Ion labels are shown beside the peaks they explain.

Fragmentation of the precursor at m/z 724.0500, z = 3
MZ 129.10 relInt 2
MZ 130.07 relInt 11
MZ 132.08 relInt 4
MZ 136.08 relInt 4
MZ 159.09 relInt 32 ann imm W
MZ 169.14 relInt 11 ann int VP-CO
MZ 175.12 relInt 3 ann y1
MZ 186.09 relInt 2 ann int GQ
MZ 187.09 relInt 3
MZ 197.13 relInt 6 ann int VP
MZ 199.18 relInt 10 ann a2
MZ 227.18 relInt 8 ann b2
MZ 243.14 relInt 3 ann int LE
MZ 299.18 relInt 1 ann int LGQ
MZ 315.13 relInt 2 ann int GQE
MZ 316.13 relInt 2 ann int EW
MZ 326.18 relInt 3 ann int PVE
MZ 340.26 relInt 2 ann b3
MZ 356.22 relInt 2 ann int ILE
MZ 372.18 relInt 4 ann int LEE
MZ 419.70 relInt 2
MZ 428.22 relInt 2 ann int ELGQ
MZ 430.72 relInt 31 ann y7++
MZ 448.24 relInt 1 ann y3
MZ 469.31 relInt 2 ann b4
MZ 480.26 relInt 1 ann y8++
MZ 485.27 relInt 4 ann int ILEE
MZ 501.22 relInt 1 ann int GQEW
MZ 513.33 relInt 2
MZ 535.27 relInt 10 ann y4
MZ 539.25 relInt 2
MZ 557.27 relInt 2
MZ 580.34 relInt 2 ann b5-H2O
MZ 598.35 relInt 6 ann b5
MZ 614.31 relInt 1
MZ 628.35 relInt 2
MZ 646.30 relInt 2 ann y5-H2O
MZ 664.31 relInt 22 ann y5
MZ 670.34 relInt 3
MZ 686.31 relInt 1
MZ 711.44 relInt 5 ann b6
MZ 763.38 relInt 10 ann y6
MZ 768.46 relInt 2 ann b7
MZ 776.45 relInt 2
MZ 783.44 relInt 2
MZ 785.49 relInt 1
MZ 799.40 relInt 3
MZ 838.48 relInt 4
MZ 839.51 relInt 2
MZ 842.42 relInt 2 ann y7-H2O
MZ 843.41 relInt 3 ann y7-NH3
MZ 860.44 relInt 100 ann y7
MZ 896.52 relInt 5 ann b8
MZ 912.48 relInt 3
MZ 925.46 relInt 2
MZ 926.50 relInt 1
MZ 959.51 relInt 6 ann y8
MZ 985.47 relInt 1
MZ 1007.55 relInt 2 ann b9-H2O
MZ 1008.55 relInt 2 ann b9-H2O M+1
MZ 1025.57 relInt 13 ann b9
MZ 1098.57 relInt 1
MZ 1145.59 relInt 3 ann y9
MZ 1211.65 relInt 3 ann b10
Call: LILEELGQEWVPVESSWR
P(correct): 0.99
Modifications: none | Precursor error: +8.1 ppm | Explained intensity: 84% | Cleavages seen: 15 of 17 | Observed mass: 2169.128 Da | Order not fixed by the main ion series: S16-W17

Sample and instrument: In terms of species, the sample is from Homo sapiens. The data were collected using HCD fragmentation.